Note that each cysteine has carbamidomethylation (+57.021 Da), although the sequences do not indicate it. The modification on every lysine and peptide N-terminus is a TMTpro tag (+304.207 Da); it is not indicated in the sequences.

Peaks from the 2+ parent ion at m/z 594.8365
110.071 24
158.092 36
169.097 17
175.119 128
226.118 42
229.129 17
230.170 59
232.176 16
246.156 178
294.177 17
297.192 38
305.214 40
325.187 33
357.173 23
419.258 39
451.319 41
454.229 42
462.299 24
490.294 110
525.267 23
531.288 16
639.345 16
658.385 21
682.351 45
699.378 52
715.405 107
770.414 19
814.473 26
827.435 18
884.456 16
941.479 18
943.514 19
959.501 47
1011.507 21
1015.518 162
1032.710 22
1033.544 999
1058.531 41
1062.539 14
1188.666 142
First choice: GGAPAGVEAR
Assignment confidence: 0.99
Competing matches: -
Modified residues: only the fixed ones; Calculated mass: 1187.6583 Da; Share of listed intensity explained: 43%; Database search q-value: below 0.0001; From protein: Mitochondrial carrier homolog 1 (Mtch1, Q791T5); Location: 30-39; Taxon: Mus musculus; Observed mass: 1187.658 Da; Order not shown by the fragments: P4-A5
Marked peaks: y1 at 175.119, y2 at 246.156, y5 at 531.288, y7 at 699.378, y8 at 770.414, y9 at 827.435, b2 at 419.258, b3 at 490.294, b5 at 658.385, b6 at 715.405, b7 at 814.473, b8 at 943.514, y1-NH3 at 158.092, y2-NH3 at 229.129, y7-NH3 at 682.351, a3 at 462.299, precursor at 1188.666, GAP internal at 226.118, PAGV internal at 325.187, PAGVE internal at 454.229, PAGVEA internal at 525.267, whole tag at 305.214

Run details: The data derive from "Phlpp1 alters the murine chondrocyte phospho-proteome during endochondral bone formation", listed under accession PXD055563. Species sampled: Mus musculus. Sample conditions: material: chondrocytes; extract: total protein (unenriched); fraction: 05. Proteolysis was carried out with trypsin. Data were collected on Orbitrap Fusion Lumos.